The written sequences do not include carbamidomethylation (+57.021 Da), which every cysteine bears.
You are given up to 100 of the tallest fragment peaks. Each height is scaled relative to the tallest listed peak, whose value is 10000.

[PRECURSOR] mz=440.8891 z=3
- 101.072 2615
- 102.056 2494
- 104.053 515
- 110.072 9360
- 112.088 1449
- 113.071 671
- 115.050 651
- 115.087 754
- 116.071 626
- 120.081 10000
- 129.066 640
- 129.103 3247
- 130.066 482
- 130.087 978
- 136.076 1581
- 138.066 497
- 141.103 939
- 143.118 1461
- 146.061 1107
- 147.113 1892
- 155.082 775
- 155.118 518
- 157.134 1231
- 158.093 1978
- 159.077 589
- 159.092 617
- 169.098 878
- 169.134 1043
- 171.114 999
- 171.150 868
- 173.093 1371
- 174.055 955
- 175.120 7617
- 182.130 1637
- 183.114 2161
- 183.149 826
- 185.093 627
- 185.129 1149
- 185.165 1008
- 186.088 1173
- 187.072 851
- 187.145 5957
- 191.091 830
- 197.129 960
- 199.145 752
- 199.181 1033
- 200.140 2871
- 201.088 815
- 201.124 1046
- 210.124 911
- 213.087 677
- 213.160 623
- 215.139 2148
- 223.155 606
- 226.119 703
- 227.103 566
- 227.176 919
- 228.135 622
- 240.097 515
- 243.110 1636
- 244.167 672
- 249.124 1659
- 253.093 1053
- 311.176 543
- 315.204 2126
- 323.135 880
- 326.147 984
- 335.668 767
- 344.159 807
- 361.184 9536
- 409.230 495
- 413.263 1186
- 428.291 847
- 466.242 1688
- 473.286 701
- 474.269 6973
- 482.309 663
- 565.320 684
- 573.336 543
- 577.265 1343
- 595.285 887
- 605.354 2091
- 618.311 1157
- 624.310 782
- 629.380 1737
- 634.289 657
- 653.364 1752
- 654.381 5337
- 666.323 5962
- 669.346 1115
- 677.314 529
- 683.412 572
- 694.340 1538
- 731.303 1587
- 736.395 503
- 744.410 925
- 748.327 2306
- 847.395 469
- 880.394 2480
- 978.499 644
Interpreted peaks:
mz,ion
102.056,immonium E
112.088,immonium R-NH3
120.081,immonium F
158.093,y1-NH3
175.120,y1
344.159,y3-NH3
361.184,y3
474.269,y4
573.336,y5
577.265,b5
634.289,b6
731.303,b7-NH3
744.410,y7
748.327,b7
847.395,b8
Interpretation: KFDADGNVIGER
Probability: 0.99
PTMs: none | Elemental formula: C56H89N17O20 | Explained intensity: 30% | Observed mass: 1319.645 Da | Order not shown by the fragments: K1-D5, G10-E11

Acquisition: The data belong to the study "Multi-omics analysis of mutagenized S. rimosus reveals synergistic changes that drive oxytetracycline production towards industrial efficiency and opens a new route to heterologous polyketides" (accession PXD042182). The sample was prepared from Streptomyces rimosus subsp. rimosus. Sample conditions: material: cells. Proteins were subjected to digestion with trypsin. Which instrument? Q Exactive HF. Note that fragments of known charge are reported as if singly charged.